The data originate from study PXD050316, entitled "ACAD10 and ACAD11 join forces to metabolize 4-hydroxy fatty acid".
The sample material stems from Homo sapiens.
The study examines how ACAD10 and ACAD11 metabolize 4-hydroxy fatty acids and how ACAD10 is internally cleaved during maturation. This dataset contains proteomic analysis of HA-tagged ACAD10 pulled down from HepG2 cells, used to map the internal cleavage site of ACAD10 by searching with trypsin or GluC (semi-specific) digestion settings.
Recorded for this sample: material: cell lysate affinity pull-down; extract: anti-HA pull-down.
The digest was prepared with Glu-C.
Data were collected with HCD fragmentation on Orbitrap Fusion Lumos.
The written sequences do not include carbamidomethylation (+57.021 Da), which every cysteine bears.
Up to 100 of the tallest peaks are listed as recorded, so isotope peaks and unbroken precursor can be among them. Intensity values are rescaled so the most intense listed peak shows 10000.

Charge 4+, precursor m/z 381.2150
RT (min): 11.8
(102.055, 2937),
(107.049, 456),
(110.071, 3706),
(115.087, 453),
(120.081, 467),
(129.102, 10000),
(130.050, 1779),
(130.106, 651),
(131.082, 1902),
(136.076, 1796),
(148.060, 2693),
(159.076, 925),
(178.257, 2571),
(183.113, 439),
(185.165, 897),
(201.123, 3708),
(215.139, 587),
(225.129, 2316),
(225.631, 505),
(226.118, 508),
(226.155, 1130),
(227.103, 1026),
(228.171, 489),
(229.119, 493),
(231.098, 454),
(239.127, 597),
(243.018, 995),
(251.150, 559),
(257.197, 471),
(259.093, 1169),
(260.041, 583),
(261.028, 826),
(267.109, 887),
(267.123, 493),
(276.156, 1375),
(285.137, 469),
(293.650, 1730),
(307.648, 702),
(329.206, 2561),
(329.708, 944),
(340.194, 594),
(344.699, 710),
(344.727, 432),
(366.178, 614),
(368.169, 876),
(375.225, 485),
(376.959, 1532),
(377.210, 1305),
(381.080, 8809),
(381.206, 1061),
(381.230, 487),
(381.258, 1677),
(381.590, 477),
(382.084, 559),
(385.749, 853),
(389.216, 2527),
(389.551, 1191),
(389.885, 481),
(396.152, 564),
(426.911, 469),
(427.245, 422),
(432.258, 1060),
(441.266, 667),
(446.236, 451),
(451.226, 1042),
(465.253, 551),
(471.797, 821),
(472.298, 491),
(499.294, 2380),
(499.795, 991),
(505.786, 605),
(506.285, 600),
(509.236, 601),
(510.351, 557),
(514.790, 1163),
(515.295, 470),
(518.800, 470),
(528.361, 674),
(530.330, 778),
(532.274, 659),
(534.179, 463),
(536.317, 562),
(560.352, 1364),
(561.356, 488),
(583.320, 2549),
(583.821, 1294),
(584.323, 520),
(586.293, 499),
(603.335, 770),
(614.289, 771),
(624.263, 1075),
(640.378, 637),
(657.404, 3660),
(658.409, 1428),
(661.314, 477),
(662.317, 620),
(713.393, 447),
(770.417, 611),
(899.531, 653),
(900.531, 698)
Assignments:
* 148.060 = y1
* 276.156 = y2
* 432.258 = y3
* 560.352 = y4
* 657.404 = y5
* 329.206 = y5++
* 385.749 = y6++
* 899.531 = y7
* 514.790 = y8++
* 583.320 = y9++
* 389.216 = y9+++
* 426.911 = y10+++
* 465.253 = y11+++
* 130.050 = y1-H2O
* 640.378 = y5-NH3
* 441.266 = y7-H2O++
* 505.786 = y8-H2O++
* 226.118 = b2-H2O
* 227.103 = b2-NH3
* 239.127 = b4-NH3++
* 368.169 = b6-NH3++
* 376.959 = precursor-NH3++++
* 366.178 = internal DIH
* 396.152 = internal HEE
* 509.236 = internal IHEE
* 510.351 = internal PKRK
* 102.055 = imm(E)
* 110.071 = imm(H)
* 329.708 = y5++ isotope
* 377.210 = precursor-NH3++++ isotope
* 389.551 = y9+++ isotope
* 389.885 = y9+++ 2nd isotope
* 427.245 = y10+++ isotope
* 506.285 = y8-H2O++ isotope
* 515.295 = y8++ isotope
* 561.356 = y4 isotope
* 583.821 = y9++ isotope
* 584.323 = y9++ 2nd isotope
* 658.409 = y5 isotope
* 900.531 = y7 isotope
Peptide call: KDIHEELPKRKE
Posterior probability: 99%
Also possible: none
PTMs: none
Chemical formula: C66H112N20O21
Mass error: -0.1 ppm
Explained intensity: 41%
Order not shown by the fragments: none